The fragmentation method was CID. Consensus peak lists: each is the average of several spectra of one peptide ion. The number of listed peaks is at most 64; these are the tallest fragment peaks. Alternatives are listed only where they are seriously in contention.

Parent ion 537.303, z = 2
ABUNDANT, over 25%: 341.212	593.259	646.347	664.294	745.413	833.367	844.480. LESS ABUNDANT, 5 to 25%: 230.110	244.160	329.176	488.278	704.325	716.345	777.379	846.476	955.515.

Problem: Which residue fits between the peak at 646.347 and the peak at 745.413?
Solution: Subtraction gives 99.066, which matches the residue mass of valine (V) (99.068).

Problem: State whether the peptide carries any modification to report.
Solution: Negative.

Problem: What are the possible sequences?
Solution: TQVVGTFPPK (0.99)

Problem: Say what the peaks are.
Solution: 244.160 is y2, 341.212 is y3, 488.278 is y4, 646.347 is y6, 745.413 is y7, 844.480 is y8, 230.110 is b2, 329.176 is b3, 955.515 is y9-NH3, 716.345 is b7-NH3